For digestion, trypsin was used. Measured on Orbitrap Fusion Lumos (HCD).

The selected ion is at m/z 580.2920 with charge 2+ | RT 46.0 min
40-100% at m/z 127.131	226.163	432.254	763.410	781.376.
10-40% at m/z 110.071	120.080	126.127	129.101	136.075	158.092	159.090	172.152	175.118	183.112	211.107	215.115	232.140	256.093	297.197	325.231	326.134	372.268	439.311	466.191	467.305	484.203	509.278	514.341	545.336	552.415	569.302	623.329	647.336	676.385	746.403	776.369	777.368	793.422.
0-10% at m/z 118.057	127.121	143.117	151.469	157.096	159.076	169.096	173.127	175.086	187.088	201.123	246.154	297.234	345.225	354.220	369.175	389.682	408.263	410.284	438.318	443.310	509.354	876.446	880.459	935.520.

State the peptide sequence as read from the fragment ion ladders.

The precursor sits at m/z 580.2920 with charge 2+, so the neutral mass is 1158.569 Da.

y series, C-terminal end first, starting from the mass of water plus a proton (19.018):
y1 175.118: +156.100 = R
y2 232.140: +57.022 = G
y3 345.225: +113.085 = L/I
y4 432.254: +87.029 = S
y5 545.336: +113.082 = L/I
y6 676.385: +131.049 = M
y7 763.410: +87.025 = S
Going from the last y ion to the whole peptide (MH+): 396.17 = a gap that this step does not resolve

b ions read from the N-terminal end; the starting point is a proton (1.007):
b? 211.107: +210.100 = a gap that this step does not resolve
b? 326.134: +115.027 = D
b? 484.203: +158.069 = a gap that could be A + S, or G + T

From b 326.134, y 763.410 and the neutral mass: 71.04 = A

What the steps support is [210.100]DASMLSLGR; they leave the rest open. L = Leu or Ile.

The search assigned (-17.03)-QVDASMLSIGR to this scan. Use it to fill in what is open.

210.100 = (-17.03)-QV (calculated 210.100)
Peptide mass: 1158.570 Da (calculated).

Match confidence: 0.99
Marked peaks: 158.092 y1-NH3 | 175.118 y1 | 183.112 a2 | 211.107 b2 | 215.115 y2-NH3 | 232.140 y2 | 326.134 b3 | 345.225 y3 | 432.254 y4 | 466.191 b5-H2O | 484.203 b5 | 545.336 y5 | 676.385 y6 | 763.410 y7